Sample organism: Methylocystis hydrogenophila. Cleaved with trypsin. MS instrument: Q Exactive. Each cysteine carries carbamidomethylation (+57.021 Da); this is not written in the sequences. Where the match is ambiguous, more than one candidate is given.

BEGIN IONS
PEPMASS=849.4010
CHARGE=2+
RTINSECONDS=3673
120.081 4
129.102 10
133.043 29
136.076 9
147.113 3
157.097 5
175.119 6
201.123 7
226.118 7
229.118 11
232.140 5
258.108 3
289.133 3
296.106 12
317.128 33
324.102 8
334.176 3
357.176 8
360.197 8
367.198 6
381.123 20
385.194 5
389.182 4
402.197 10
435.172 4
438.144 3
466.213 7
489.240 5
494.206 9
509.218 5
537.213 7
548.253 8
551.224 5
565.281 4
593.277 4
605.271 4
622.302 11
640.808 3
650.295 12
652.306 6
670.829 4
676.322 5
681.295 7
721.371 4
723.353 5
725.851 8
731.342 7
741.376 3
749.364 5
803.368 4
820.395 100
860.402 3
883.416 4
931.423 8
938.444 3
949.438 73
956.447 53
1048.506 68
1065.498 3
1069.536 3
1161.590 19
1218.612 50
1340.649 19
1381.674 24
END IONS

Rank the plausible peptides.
{"GVCYGLVEPAYEQGR": 0.99}

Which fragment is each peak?
* 129.102 = a2
* 133.043 = imm. C(cam)
* 136.076 = imm. Y
* 157.097 = b2
* 175.119 = y1
* 232.140 = y2
* 258.108 = EQ internal
* 289.133 = a3
* 296.106 = CY-CO internal
* 317.128 = b3
* 324.102 = CY internal
* 334.176 = YGL internal
* 360.197 = y3
* 381.123 = CYG internal
* 466.213 = y8-H2O^2
* 489.240 = y4
* 494.206 = CYGL internal
* 509.218 = a5
* 537.213 = b5
* 622.302 = a6
* 650.295 = b6
* 652.306 = y5
* 721.371 = a7
* 749.364 = b7
* 803.368 = y7-NH3
* 820.395 = y7
* 860.402 = b8-H2O
* 931.423 = y8-H2O
* 949.438 = y8
* 1048.506 = y9
* 1161.590 = y10
* 1218.612 = y11
* 1381.674 = y12
Likely co-fragmented peptide: VEQPSSIPGAGPWDEK (2+, m/z 848.91): y1 147.113, b2 229.118, b3 357.176, b7 741.376, y9 956.447, y10 1069.536, y13 1340.649